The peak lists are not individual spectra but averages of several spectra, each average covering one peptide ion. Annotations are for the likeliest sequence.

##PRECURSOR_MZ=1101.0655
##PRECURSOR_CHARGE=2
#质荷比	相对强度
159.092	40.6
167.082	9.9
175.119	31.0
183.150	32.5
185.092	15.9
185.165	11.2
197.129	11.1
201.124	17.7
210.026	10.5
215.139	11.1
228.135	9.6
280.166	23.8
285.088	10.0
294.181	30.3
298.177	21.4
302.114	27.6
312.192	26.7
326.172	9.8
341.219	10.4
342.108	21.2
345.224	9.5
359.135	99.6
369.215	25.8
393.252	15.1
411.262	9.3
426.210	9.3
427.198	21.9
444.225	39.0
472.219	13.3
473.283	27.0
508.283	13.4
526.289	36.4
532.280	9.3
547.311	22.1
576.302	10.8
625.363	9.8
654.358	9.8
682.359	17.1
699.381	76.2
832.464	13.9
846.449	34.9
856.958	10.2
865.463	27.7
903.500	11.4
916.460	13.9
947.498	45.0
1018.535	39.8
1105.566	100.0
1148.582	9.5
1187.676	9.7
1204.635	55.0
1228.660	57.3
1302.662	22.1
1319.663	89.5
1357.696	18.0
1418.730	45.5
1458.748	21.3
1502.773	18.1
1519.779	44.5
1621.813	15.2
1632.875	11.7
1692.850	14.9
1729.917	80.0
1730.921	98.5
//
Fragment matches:
ion	m/z
y1	175.119
y3	345.224
y5	473.283
y7	699.381
y8	846.449
y9	947.498
y10	1018.535
y11	1105.566
y12	1204.635
y13	1319.663
y14	1418.730
y15	1519.779
y16	1632.875
y17	1729.917
y17(2+)	865.463
b2	302.114
b3	359.135
b4	472.219
b6	682.359
a4	444.225
a6	654.358
LT-H2O internal	197.129
TV internal	201.124
LT internal	215.139
PLT-H2O internal	294.181
PLT internal	312.192
PLTV internal	411.262
PLTVD internal	526.289
PLTVDV internal	625.363
imm(W)	159.092
y17 M+1	1730.921
Putative IDs:
* WDGLPLTVDVSATFPEGAAVR [99%]
PTMs: none; Calculated mass: 2200.1164 Da; Share of listed intensity explained: 69%; Backbone bonds with an ion: 16 of 20; Protein: Periplasmic alpha-amylase (malS, P25718); Location: 124-144

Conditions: Sample source (organism): Escherichia coli. The method of fragmentation was HCD.